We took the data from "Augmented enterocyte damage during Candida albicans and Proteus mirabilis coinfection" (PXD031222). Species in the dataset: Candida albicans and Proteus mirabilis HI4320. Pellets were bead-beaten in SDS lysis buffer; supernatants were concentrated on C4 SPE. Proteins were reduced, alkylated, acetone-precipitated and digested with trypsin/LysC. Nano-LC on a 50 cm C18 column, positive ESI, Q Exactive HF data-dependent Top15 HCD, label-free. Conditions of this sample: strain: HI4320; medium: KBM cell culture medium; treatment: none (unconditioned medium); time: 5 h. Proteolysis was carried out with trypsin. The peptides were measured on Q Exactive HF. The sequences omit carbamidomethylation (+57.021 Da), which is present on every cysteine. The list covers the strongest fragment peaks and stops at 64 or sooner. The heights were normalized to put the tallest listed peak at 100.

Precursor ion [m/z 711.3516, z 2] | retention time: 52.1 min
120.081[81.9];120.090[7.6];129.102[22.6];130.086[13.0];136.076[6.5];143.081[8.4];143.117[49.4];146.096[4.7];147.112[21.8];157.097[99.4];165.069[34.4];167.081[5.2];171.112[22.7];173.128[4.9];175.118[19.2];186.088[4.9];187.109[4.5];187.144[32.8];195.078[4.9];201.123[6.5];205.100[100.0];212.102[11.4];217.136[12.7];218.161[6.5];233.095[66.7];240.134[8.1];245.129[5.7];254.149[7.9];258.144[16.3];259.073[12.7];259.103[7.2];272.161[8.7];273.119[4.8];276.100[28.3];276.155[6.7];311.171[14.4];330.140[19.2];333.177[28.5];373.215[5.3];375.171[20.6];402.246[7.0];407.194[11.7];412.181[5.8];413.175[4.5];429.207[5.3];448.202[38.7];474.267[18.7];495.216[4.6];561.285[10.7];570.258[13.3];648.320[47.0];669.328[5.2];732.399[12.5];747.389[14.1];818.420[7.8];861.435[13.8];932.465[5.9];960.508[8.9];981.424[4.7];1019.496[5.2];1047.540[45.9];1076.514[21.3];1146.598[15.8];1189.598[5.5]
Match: TMIGSNAVSIN[+0.9840]GEK, 99%
Modifications: deamidation on N11; Chemical formula: C58H100N16O23S; Error: +1.3 ppm; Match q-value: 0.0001; Protein match: Tyrosine--tRNA ligase (tyrS, B4EWL6); Taxon: Proteus mirabilis; Measured neutral mass: 1420.689 Da
Identified fragments:
- y1, 147.112
- y2, 276.155
- y3, 333.177
- y4, 448.202
- y5, 561.285
- y6, 648.320
- y7, 747.389
- y8, 818.420
- y9, 932.465
- y10, 1019.496
- y11, 1076.514
- y12, 1189.598
- b2, 233.095
- y1-H2O, 129.102
- y1-NH3, 130.086
- y2-H2O, 258.144
- a2, 205.100
- internal GSN, 259.103
- internal SNA, 273.119
- internal GSNA, 330.140